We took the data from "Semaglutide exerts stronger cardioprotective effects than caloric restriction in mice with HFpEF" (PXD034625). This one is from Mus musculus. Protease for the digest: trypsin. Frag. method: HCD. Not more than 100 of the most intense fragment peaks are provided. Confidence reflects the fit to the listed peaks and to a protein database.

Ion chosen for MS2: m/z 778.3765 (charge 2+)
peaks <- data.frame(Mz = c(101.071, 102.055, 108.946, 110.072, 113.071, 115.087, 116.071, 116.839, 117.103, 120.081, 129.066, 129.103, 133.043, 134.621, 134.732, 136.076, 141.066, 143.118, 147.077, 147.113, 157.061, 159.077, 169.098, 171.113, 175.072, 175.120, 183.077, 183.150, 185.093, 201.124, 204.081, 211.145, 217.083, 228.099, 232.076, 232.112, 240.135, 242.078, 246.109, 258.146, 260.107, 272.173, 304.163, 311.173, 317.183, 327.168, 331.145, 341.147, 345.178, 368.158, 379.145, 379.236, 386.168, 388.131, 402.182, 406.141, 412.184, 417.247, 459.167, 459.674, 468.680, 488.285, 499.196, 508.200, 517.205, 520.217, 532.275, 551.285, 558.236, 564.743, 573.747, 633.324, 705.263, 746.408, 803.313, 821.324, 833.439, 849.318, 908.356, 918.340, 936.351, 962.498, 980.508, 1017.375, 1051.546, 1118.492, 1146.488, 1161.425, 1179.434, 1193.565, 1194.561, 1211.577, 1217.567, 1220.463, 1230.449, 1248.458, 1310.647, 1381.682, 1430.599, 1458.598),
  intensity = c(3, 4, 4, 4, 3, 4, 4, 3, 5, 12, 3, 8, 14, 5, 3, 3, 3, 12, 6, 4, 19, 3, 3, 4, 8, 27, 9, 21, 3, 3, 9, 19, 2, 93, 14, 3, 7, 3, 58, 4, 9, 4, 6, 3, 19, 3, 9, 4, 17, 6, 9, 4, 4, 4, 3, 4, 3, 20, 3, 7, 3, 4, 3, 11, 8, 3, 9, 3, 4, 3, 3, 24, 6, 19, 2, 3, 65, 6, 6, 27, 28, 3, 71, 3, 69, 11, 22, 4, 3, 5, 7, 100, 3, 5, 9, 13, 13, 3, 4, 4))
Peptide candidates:
- SSAVC[+57.0215]AFSLTDIER (prob. 99%)
Elemental formula: C65H106N18O24S
Theoretical neutral mass: 1554.7348 Da
Bonds covered: 12 of 13
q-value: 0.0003
Protein: Semaphorin-4A (Sema4a, Q62178)
Residues: 335-348
Organism: Mus musculus
Peak annotations: {"102.055": "imm. E", "120.081": "imm. F", "133.043": "imm. C(cam)", "141.066": "internal SA-H2O", "143.118": "internal AV-CO", "147.077": "a_2", "157.061": "b_2-H2O", "159.077": "internal SA", "171.113": "internal AV", "175.072": "b_2", "175.120": "y_1", "201.124": "internal SL", "204.081": "internal C[+57.0215]A-CO", "217.083": "internal TD", "228.099": "b_3-H2O", "232.076": "internal C[+57.0215]A", "232.112": "internal VC[+57.0215]-CO", "240.135": "internal SAV-H2O", "246.109": "b_3", "258.146": "internal SAV", "260.107": "internal VC[+57.0215]", "304.163": "y_2", "317.183": "a_4", "327.168": "b_4-H2O", "331.145": "internal AVC[+57.0215]", "345.178": "b_4", "379.145": "internal C[+57.0215]AF", "402.182": "internal AVC[+57.0215]A", "417.247": "y_3", "532.275": "y_4", "558.236": "b_6-H2O", "633.324": "y_5", "746.408": "y_6", "833.439": "y_7", "962.498": "y_8-H2O", "980.508": "y_8", "1051.546": "y_9", "1193.565": "y_10-H2O", "1194.561": "y_10-NH3", "1211.577": "y_10", "1310.647": "y_11", "1381.682": "y_12"}